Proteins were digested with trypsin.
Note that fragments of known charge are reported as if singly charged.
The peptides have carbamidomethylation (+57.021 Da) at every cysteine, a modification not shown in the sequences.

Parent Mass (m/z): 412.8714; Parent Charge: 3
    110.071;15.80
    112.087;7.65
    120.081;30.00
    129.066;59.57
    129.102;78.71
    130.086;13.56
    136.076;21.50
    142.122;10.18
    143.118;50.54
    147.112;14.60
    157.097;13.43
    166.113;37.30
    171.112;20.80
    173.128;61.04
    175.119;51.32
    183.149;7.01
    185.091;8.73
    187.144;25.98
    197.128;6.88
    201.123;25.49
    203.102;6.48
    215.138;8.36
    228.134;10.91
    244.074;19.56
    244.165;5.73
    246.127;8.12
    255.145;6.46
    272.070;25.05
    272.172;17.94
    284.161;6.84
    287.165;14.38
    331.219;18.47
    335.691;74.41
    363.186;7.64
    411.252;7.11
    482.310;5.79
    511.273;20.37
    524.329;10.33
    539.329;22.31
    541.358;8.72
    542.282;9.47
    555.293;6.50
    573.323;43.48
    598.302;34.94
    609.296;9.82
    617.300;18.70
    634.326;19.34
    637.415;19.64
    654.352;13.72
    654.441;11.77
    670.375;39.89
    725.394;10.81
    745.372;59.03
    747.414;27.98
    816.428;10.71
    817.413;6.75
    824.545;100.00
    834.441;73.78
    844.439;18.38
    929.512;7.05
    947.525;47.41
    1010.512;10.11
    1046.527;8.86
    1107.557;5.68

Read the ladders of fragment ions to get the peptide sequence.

The precursor is at m/z 412.8714, its charge is 3+, and its neutral mass is 1235.592 Da.

y series, read from the C-terminus, beginning at water plus a proton (19.018):
y1 175.119: +156.101 = R
y2 331.219: +156.100 = R
y? 634.326: +303.107 = a stretch of undetermined residues
y? 747.414: +113.088 = L/I
y? 834.441: +87.027 = S
y? 947.525: +113.084 = L/I
y? 1107.557: +160.032 = C(+57.02)
Step from the last y ion to MH+: 129.04 = E

Reading, N- to C-terminus: ECLSL{303.107}RR (unresolved stretches are given as masses). L stands for leucine or isoleucine, which have the same mass.

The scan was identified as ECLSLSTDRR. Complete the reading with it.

- STD: calculated 303.107, observed 303.107
Its calculated mass is 1235.593 Da, and the precursor gives 1235.592.

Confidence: secure, 99%
Annotated peaks: 834.441 = y7, 175.119 = y1, 947.525 = y8, 166.113 = y2^2, 747.414 = y6, 272.070 = b2-18, 634.326 = y5, 617.300 = y5-17, 331.219 = y2, 816.428 = y7-18, 112.087 = Imm-R-17, 929.512 = y8-18, 817.413 = y7-17, 1107.557 = y9